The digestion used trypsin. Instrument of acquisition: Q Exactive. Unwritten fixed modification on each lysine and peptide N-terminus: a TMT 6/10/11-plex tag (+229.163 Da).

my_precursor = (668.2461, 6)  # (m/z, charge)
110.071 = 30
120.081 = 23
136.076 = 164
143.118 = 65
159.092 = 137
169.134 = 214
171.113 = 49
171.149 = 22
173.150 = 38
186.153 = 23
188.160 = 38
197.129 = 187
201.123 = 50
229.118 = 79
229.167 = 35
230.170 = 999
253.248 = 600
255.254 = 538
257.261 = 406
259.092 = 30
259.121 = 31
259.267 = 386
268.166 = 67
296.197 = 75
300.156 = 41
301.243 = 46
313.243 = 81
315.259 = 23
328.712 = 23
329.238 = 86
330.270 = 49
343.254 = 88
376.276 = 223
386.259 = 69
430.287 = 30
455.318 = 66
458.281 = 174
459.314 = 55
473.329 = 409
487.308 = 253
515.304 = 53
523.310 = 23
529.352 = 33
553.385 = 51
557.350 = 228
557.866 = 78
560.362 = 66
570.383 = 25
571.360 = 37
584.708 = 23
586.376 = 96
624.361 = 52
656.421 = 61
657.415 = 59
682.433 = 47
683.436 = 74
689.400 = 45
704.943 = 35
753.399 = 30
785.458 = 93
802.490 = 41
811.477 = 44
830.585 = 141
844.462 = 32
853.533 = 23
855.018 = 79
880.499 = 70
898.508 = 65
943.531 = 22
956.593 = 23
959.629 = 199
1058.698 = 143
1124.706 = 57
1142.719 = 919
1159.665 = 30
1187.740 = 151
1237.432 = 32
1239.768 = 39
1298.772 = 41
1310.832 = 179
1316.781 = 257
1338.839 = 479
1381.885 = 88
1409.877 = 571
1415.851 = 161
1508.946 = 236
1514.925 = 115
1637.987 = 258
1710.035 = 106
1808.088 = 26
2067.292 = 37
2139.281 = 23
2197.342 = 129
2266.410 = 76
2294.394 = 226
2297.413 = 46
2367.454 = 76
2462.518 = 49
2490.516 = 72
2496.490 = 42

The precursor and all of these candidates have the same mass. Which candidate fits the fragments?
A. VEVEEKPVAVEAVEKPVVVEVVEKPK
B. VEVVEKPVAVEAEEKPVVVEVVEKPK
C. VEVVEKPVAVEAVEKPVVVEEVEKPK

VEVVEKPVAVEAVEKPVVVEEVEKPK, choice C. Tally of matched b and y ions: 9 for A, 19 for B and 27 for C.

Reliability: very strong, 99%
Fragment assignments: 143.12: internal VA-CO, 169.13: internal PV-CO, 171.11: internal VA, 197.13: internal PV, 201.12: internal EV-CO, 229.12: internal EV, 230.17: cleaved tag, 259.09: internal EE, 268.17: internal PVA, 296.20: internal PVV, 300.16: internal AVE, 301.24: a(1), 329.24: b(1), 376.28: y(1), 430.29: a(2), 455.32: y(2)-H2O, 458.28: b(2), 459.31: internal EK-CO, 473.33: y(2), 487.31: internal EK, 529.35: a(3), 557.35: b(3), 586.38: internal VEK, 656.42: b(4), 657.42: internal AVEK, 785.46: b(5), 830.59: y(3), 855.02: b(12) 2+, 959.63: y(4), 1058.70: y(5), 1124.71: b(6)-H2O, 1142.72: b(6), 1187.74: y(6), 1239.77: b(7), 1298.77: y(7)-H2O, 1316.78: y(7), 1338.84: b(8), 1381.89: a(9), 1409.88: b(9), 1415.85: y(8), 1508.95: b(10), 1514.93: y(9), 1637.99: b(11), 1808.09: b(13), 2197.34: y(13), 2266.41: a(15), 2294.39: b(15), 2367.45: y(15), 2462.52: a(17), 2490.52: b(17), 2496.49: y(16)